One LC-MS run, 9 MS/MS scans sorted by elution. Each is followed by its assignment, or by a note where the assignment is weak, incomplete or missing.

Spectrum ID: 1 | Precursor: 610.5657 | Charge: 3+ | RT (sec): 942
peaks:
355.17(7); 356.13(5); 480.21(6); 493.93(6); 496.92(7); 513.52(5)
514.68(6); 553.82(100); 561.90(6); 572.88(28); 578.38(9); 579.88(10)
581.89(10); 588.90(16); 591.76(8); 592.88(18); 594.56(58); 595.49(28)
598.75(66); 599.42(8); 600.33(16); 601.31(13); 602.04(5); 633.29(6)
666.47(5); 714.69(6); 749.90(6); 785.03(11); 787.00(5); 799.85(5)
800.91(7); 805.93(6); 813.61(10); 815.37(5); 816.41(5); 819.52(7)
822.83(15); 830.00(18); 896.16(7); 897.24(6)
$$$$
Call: no peptide assigned
Precursor neutral mass: 1828.675 Da

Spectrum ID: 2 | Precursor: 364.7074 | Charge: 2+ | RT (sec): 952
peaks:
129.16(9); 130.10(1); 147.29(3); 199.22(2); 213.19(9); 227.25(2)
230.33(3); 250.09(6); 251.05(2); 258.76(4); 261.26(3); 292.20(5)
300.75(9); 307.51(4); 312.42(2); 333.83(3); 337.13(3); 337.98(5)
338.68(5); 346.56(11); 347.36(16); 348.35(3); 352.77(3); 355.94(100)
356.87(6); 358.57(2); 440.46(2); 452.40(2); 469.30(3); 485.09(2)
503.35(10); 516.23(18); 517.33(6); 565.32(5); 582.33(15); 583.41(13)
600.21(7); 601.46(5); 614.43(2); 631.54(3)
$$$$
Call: [-17.0265]-QTVRGGK
Confidence: 0.25
Also possible: none
Precursor neutral mass: 727.400 Da
Fragment annotation: 129.16 -> y(1)-H2O; 147.29 -> y(1); 213.19 -> b(2); 258.76 -> y(5)++; 261.26 -> y(3); 355.94 -> p-H2O++; 516.23 -> y(5); 517.33 -> y(5) M+1; 565.32 -> b(6)-NH3; 582.33 -> b(6)

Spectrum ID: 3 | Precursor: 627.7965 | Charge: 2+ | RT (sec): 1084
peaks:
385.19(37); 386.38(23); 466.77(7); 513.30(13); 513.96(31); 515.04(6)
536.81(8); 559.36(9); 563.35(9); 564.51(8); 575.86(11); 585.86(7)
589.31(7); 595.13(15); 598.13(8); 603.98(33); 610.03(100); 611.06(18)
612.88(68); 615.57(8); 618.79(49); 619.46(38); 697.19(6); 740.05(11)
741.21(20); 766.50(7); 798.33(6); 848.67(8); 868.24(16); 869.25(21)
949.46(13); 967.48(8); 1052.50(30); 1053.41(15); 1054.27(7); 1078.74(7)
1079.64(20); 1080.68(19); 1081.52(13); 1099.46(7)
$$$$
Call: no reliable match
Precursor neutral mass: 1253.578 Da

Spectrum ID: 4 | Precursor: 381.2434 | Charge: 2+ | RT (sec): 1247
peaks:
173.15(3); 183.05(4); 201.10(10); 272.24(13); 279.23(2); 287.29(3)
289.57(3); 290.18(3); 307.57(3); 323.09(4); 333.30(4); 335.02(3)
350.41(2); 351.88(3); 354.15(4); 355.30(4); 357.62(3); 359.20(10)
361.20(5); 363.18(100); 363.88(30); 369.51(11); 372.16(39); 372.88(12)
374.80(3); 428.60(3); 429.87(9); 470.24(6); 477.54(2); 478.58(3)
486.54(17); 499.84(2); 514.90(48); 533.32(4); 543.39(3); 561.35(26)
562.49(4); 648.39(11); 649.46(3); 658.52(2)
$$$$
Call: LSTVLTK
Confidence: 0.25
Also possible: none
Precursor neutral mass: 760.472 Da
Fragment annotation: 173.15 -> a(2); 183.05 -> b(2)-H2O; 201.10 -> b(2); 272.24 -> y(5)-H2O++; 361.20 -> y(3); 372.16 -> p-H2O++; 543.39 -> y(5)-H2O; 561.35 -> y(5); 562.49 -> y(5) M+1; 648.39 -> y(6); 649.46 -> y(6) M+1

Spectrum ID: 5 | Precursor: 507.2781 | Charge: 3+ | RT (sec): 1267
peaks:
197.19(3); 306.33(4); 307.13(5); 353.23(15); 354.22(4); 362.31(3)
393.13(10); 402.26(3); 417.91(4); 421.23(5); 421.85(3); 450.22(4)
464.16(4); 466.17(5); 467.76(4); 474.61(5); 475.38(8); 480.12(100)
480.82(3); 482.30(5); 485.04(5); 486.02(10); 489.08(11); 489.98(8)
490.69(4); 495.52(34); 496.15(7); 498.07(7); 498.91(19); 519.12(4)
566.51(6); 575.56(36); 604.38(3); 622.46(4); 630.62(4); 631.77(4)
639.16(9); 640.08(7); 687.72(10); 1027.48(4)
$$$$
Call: ELQLRM[+15.9949]EELSKK
Confidence: 0.98
Also possible: none
Precursor neutral mass: 1518.812 Da
Fragment annotation: 353.23 -> b(3)-H2O; 362.31 -> y(3); 466.17 -> b(4)-H2O; 475.38 -> y(4); 519.12 -> y(8)++; 575.56 -> y(9)++; 604.38 -> y(5); 622.46 -> b(5)-H2O; 639.16 -> y(10)++; 687.72 -> b(11)++; 1027.48 -> b(8)-H2O

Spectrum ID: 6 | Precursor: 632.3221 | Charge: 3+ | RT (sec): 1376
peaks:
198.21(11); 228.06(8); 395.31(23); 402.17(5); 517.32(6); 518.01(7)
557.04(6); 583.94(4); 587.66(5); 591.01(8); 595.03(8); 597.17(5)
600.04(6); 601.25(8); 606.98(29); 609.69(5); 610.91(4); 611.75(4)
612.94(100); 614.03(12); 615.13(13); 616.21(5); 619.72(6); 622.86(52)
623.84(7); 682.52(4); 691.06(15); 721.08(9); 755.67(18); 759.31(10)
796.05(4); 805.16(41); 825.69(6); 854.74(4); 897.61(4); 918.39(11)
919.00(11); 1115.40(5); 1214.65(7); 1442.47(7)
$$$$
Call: VWTAEEQAAYWREKK
Confidence: 0.40
Also possible: none
Precursor neutral mass: 1893.944 Da
Fragment annotation: 517.32 -> y(8)-H2O++; 805.16 -> y(13)++

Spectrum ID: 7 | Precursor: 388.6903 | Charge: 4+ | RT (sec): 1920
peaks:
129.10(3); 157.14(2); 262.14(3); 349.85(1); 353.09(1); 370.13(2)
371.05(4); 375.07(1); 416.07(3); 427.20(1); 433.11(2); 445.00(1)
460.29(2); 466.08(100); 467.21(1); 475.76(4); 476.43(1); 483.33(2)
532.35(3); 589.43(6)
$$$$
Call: no confident match
Precursor neutral mass: 1550.732 Da

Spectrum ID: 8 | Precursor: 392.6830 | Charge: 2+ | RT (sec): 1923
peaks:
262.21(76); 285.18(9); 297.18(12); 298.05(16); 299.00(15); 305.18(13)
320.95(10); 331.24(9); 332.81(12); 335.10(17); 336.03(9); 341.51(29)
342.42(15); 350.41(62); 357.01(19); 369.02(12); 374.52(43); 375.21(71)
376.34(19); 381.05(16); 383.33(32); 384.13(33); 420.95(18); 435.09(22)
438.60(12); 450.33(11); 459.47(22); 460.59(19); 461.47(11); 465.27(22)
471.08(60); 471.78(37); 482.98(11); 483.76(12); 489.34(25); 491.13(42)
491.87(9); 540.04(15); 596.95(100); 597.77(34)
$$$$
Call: unidentified
Precursor neutral mass: 783.351 Da

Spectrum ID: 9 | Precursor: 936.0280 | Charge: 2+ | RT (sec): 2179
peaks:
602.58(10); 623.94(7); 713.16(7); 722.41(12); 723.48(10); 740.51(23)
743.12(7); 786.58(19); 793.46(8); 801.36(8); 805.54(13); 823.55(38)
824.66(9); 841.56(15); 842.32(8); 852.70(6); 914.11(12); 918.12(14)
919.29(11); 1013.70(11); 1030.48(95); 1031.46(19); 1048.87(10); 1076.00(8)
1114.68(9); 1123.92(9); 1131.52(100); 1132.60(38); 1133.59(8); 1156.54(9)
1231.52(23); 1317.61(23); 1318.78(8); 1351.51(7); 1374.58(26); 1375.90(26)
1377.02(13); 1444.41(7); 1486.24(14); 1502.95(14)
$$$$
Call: no peptide assigned
Precursor neutral mass: 1870.041 Da

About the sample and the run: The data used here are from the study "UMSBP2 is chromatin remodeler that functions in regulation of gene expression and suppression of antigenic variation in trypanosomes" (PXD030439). Taxon: Trypanosoma brucei. Conditions of this sample: material: cell lysate; treatment: affinity pull-down with TbUMSBP2 bait; extract: high-salt eluate, SDS-PAGE gel band, tryptic digest. Proteolysis was carried out with trypsin. Spectra were recorded on LTQ Orbitrap using CID fragmentation. Fragment m/z values are accurate only to about 0.5.